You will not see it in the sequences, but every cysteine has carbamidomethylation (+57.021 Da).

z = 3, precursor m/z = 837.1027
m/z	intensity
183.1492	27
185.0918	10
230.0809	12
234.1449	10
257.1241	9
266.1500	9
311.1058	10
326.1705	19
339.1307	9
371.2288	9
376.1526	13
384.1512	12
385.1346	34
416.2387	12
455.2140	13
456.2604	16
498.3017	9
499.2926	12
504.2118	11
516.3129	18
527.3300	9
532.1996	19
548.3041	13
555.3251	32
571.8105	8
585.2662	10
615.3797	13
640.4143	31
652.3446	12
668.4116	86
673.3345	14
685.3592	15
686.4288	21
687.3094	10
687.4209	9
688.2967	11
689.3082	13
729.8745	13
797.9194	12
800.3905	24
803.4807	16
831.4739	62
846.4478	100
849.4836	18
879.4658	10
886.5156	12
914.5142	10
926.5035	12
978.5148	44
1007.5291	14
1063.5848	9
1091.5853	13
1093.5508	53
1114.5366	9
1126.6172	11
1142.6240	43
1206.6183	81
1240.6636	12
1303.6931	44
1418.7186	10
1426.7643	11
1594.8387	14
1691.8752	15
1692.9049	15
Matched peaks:
- 668.4116: b6
- 1206.6183: b10
- 831.4739: b7
- 1093.5508: y9
- 978.5148: b8
- 1303.6931: b11
- 1142.6240: b10-CH4SO
- 555.3251: b5
- 640.4143: a6
- 686.4288: y6
- 326.1705: internal IDP
- 516.3129: y4
- 849.4836: y7
- 456.2604: b4
- 803.4807: a7
- 615.3797: y5
- 376.1526: internal M(ox)ID
- 455.2140: internal PIDE
- 1091.5853: b9
- 652.3446: b11++
- 416.2387: b7++
- 499.2926: y4-NH3
- 914.5142: b8-CH4SO
- 311.1058: internal YM(ox)
- 1418.7186: y12
- 498.3017: y4-H2O
- 257.1241: internal QQ
- 371.2288: y3-NH3
- 527.3300: a5
Best hit: RGLEVIYM(ox)IDPIDEYAVQQLK
Conf.: 99%
Mods: oxidation on M8
Calculated mass: 2508.2934 Da
Mass error: -2.8 ppm
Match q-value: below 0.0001
Protein: HSP90A (MEDL_57432, A0A8S3UNI6)
Order not shown by the fragments: R1-E4, D13-E14, Q18-K21

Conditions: Taxonomy: Mytilus edulis. The sample: material: digestive gland mitochondria; extract: phosphoprotein enrichment; treatment: hypoxia-reoxygenation (10 min anoxia, 15 min reoxygenation). Protease for the digest: trypsin. Note that the instrument was Q Exactive.